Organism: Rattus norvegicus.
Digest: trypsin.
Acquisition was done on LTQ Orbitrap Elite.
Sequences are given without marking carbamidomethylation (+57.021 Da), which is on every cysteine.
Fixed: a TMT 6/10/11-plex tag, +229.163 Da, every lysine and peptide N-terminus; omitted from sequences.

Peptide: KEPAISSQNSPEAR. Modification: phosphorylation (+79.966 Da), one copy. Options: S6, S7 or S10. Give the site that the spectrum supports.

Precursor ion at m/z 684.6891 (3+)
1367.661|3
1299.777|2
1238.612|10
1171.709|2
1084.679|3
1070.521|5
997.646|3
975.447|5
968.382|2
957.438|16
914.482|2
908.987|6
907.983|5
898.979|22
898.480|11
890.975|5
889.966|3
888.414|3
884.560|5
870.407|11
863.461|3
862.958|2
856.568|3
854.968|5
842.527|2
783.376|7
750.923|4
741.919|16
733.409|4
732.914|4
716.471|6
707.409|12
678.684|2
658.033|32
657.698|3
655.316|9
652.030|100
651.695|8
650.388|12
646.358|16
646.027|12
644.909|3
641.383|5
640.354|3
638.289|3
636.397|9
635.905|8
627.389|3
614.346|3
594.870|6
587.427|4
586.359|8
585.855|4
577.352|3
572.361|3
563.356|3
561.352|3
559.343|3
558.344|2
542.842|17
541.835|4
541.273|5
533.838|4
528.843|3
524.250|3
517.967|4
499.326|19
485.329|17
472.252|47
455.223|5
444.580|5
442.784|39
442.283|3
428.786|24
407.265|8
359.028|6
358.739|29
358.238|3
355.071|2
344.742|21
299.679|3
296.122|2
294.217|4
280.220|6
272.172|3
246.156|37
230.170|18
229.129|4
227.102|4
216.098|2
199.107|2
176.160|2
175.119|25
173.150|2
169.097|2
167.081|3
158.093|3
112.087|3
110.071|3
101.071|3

The fragment evidence, b7²⁺ at 586.359, b8²⁺ at 650.388 and b9²⁺ at 707.409, agrees with S10 but not with S7. There is a fit between b6²⁺ at 542.842, b8²⁺ at 650.388 and b9²⁺ at 707.409 and S10, and none between b6²⁺ at 542.842, b8²⁺ at 650.388 and b9²⁺ at 707.409 and S6. Site = S10; peptide = KEPAISSQNS(ph)PEAR.

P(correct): 99%
Fragment assignments: immonium Q = 101.071; immonium R-NH3 = 112.087; y1-NH3 = 158.093; internal PA = 169.097; y1 = 175.119; internal EP-CO = 199.107; internal SQ = 216.098; internal EP = 227.102; y2-NH3 = 229.129; whole tag = 230.170; y2 = 246.156; b1²⁺ = 294.217; b2²⁺ = 358.739; b3²⁺ = 407.265; b4²⁺ = 442.784; y4-NH3 = 455.223; y4 = 472.252; b5²⁺ = 499.326; b6-H2O²⁺ = 533.838; y5-H3PO4 = 541.273; b6²⁺ = 542.842; b7-H2O²⁺ = 577.352; b7²⁺ = 586.359; b1 = 587.427; b8-H2O²⁺ = 641.383; b8²⁺ = 650.388; p-H3PO4³⁺ = 652.030; y6-H3PO4 = 655.316; p-H2O³⁺ = 678.684; b9²⁺ = 707.409; b2 = 716.471; b10-H3PO4²⁺ = 741.919; y7-H3PO4 = 783.376; b12-H3PO4²⁺ = 854.968; a4 = 856.568; y8-H3PO4 = 870.407; b4 = 884.560; y9-H3PO4 = 957.438; y8 = 968.382; b5 = 997.646; y10-H3PO4 = 1070.521; b6 = 1084.679; b7 = 1171.709; y12-H3PO4 = 1238.612; b8 = 1299.777; y13-H3PO4 = 1367.661